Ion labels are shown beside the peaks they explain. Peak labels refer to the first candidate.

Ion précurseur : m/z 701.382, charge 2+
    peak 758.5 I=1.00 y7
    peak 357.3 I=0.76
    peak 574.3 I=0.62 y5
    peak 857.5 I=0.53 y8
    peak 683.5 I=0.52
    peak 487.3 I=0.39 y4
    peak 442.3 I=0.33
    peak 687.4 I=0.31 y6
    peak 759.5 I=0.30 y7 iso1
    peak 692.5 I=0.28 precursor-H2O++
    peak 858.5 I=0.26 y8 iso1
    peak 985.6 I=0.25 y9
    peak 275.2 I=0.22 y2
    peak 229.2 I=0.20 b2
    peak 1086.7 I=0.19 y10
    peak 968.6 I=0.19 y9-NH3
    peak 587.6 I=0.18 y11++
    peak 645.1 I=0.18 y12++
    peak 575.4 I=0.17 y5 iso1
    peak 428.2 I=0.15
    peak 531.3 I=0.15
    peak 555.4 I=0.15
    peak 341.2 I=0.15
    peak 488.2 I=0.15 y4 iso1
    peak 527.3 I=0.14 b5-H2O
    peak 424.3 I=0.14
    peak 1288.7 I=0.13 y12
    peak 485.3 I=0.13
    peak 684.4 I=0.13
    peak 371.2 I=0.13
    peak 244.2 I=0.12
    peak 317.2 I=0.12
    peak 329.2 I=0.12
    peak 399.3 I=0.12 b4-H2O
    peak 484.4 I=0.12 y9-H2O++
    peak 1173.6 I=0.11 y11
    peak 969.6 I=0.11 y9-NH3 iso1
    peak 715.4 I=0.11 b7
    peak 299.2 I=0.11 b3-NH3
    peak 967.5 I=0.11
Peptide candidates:
  IDSTQVAISPDKK (prob. 0.99)
PTMs: none
Chemical formula: C60H104N16O22
Monoisotopic mass: 1400.7511 Da
Explained intensity: 66%
Residues the ladder does not order: P10-D11

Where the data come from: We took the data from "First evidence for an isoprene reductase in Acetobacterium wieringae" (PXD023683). Experimental condition: organism: enrichment culture (Acetobacterium wieringae and Comamonas sp.); material: cells; medium: H2/bicarbonate minimal medium; treatment: no isoprene; time: 10 days. Digestion was done with trypsin. MS instrument: Orbitrap Fusion Lumos | fragmentation: HCD. Low-resolution MS/MS; allow 0.5 m/z on fragment masses.